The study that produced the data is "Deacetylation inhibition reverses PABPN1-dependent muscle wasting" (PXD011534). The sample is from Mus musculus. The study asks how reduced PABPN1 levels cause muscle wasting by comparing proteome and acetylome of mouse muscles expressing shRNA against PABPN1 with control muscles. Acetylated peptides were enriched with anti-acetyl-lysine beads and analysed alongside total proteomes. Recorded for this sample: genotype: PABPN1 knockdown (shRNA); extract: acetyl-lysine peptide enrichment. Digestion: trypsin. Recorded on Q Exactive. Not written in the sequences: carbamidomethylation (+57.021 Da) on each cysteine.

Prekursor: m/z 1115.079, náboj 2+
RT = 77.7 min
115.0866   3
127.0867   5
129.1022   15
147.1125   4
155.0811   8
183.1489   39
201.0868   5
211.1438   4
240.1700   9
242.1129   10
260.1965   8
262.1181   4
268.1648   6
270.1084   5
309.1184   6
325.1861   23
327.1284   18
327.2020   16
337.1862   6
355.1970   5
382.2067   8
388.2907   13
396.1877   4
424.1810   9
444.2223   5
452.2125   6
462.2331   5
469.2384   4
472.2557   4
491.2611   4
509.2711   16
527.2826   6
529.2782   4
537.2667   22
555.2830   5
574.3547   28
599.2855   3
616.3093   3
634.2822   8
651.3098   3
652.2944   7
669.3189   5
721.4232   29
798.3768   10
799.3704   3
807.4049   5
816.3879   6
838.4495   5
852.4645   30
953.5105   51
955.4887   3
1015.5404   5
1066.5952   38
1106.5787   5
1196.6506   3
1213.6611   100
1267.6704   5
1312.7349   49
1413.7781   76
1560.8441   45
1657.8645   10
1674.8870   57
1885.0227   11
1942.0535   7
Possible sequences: {"EASGPINFTVFLTMFGEKLK": "99%"}
PTMs: none
Elemental formula: C104H161N23O29S
Share of listed intensity explained: 85%
Cleavages seen: 16 of 19
Observed mass: 2228.143 Da
Fragment ions: 1213.66 is y10 | 1413.78 is y12 | 1674.89 is y14 | 953.51 is y8 | 1312.73 is y11 | 1560.84 is y13 | 183.15 is int. PI-CO | 1066.60 is y9 | 852.46 is y7 | 721.42 is y6 | 574.35 is y5 | 325.19 is int. PIN | 537.27 is b6-H2O | 327.13 is b4-H2O | 129.10 is y1-H2O | 388.29 is y3 | 1885.02 is y16 | 798.38 is b8-H2O | 1657.86 is y14-NH3 | 242.11 is int. SGP | 424.18 is b5-H2O | 155.08 is int. GP | 260.20 is y2 | 382.21 is int. GPIN | 1942.05 is y17 | 652.29 is b7-NH3 | 268.16 is int. GPI | 816.39 is b8 | 462.23 is int. NFTV | 355.20 is int. SGPI | 127.09 is int. GP-CO | 1106.58 is precursor-NH3 2+ | 669.32 is b7 | 270.11 is b3-H2O | 201.09 is b2 | 211.14 is int. PI | 262.12 is int. NF | 472.26 is int. PINF | 147.11 is y1 | 651.31 is b7-H2O